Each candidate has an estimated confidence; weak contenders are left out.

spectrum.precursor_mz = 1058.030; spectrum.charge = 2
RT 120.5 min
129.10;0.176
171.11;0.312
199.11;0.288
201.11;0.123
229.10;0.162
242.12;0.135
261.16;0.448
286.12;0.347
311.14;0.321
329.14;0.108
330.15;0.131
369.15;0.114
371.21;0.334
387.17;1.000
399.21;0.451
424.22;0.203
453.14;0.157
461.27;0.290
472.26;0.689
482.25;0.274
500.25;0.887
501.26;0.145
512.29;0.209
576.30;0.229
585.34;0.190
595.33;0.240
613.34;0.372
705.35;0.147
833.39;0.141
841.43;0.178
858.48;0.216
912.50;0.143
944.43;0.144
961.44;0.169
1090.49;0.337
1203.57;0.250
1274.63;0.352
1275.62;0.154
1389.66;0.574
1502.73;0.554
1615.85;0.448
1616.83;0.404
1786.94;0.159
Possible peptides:
- TPMGIILDALEQQEDSINK: very strong, 99%
Mods: none | Formula: C90H151N23O33S | Matched intensity: 78% | Backbone bonds with an ion: 15 of 18 | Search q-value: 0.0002 | Protein match: PRA1 family protein 3 (Arl6ip5, Q9ES40) | Residues: 160-178 | Taxon: Rattus norvegicus | Residues the ladder does not order: T1-P2, S16-I17, N18-K19
Peak assignments: 129.10 is y1-H2O | 171.11 is a2 | 199.11 is b2 | 201.11 is int. PM-CO | 229.10 is int. PM | 261.16 is y2 | 286.12 is int. PMG | 330.15 is b3 | 369.15 is b4-H2O | 387.17 is b4 | 461.27 is y4 | 472.26 is a5 | 482.25 is b5-H2O | 500.25 is b5 | 512.29 is int. PMGII | 576.30 is y5 | 585.34 is a6 | 595.33 is b6-H2O | 613.34 is b6 | 705.35 is y6 | 833.39 is y7 | 841.43 is b8 | 912.50 is b9 | 944.43 is y8-NH3 | 961.44 is y8 | 1090.49 is y9 | 1203.57 is y10 | 1274.63 is y11 | 1389.66 is y12 | 1502.73 is y13 | 1615.85 is y14

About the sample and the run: Sampled organism(s): Rattus norvegicus. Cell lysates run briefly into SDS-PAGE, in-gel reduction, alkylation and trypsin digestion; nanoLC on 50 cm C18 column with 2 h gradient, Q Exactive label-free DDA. Recorded for this sample: material: neonatal cardiomyocyte and sympathetic neuron co-culture cells; treatment: co-culture with sympathetic stellate neurons. The enzyme used for digestion was trypsin. The peptides were measured on Q Exactive.